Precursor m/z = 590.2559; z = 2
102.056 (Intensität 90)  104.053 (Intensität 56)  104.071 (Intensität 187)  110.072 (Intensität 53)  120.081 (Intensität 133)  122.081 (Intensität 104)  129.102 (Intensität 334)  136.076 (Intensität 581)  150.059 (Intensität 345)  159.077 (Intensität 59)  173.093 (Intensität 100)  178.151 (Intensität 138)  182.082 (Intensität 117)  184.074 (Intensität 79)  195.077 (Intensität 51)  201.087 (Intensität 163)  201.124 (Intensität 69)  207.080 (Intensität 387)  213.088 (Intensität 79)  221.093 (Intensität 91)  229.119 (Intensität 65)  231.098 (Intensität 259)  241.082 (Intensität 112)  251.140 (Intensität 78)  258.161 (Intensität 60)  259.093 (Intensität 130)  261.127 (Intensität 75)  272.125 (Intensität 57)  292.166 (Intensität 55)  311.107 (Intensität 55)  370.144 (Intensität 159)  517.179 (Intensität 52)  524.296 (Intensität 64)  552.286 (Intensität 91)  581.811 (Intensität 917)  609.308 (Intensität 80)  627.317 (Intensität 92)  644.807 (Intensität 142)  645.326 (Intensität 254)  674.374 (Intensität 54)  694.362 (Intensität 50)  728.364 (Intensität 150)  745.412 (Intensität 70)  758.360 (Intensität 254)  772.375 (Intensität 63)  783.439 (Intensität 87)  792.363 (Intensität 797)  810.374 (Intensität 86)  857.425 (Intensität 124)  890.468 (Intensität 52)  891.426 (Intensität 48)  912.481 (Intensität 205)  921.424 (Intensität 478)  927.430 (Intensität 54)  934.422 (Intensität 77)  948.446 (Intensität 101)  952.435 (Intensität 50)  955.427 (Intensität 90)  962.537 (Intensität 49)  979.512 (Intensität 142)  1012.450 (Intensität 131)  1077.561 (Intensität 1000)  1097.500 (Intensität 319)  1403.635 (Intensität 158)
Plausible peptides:
  EEYKLM[Oxidation]YGM (99%)
Mods: oxidation on M6
Formula: C52H78N10O17S2
Monoisotopic mass: 1178.4988 Da
Mass error: -1.3 ppm
Share of listed intensity explained: 42%
Taxon: Homo sapiens
Order taken from the database: K4-L5
Fragment annotation:
102.056 (Intensität 90)[a_1]  104.053 (Intensität 56)[imm. M]  104.071 (Intensität 187)[none]  110.072 (Intensität 53)[none]  120.081 (Intensität 133)[none]  122.081 (Intensität 104)[none]  129.102 (Intensität 334)[none]  136.076 (Intensität 581)[imm. Y]  150.059 (Intensität 345)[y_1]  159.077 (Intensität 59)[none]  173.093 (Intensität 100)[none]  178.151 (Intensität 138)[none]  182.082 (Intensität 117)[none]  184.074 (Intensität 79)[none]  195.077 (Intensität 51)[none]  201.087 (Intensität 163)[none]  201.124 (Intensität 69)[none]  207.080 (Intensität 387)[y_2]  213.088 (Intensität 79)[none]  221.093 (Intensität 91)[none]  229.119 (Intensität 65)[none]  231.098 (Intensität 259)[a_2]  241.082 (Intensität 112)[b_2-H2O]  251.140 (Intensität 78)[none]  258.161 (Intensität 60)[none]  259.093 (Intensität 130)[b_2]  261.127 (Intensität 75)[none]  272.125 (Intensität 57)[none]  292.166 (Intensität 55)[none]  311.107 (Intensität 55)[none]  370.144 (Intensität 159)[y_3]  517.179 (Intensität 52)[y_4]  524.296 (Intensität 64)[none]  552.286 (Intensität 91)[YKLM[Oxidation] internal]  581.811 (Intensität 917)[none]  609.308 (Intensität 80)[none]  627.317 (Intensität 92)[none]  644.807 (Intensität 142)[none]  645.326 (Intensität 254)[b_5-H2O]  674.374 (Intensität 54)[none]  694.362 (Intensität 50)[y_6-CH4SO]  728.364 (Intensität 150)[none]  745.412 (Intensität 70)[none]  758.360 (Intensität 254)[y_6]  772.375 (Intensität 63)[none]  783.439 (Intensität 87)[none]  792.363 (Intensität 797)[b_6-H2O]  810.374 (Intensität 86)[b_6]  857.425 (Intensität 124)[y_7-CH4SO]  890.468 (Intensität 52)[none]  891.426 (Intensität 48)[none]  912.481 (Intensität 205)[none]  921.424 (Intensität 478)[y_7]  927.430 (Intensität 54)[none]  934.422 (Intensität 77)[none]  948.446 (Intensität 101)[none]  952.435 (Intensität 50)[none]  955.427 (Intensität 90)[b_7-H2O]  962.537 (Intensität 49)[none]  979.512 (Intensität 142)[none]  1012.450 (Intensität 131)[b_8-H2O]  1077.561 (Intensität 1000)[none]  1097.500 (Intensität 319)[none]  1403.635 (Intensität 158)[none]

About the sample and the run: Derived from Homo sapiens. Recorded for this sample: strain: HCT116; material: colon cancer cells. Keep in mind that nobody digested this sample with a protease before measuring it. Run on Orbitrap Fusion Lumos.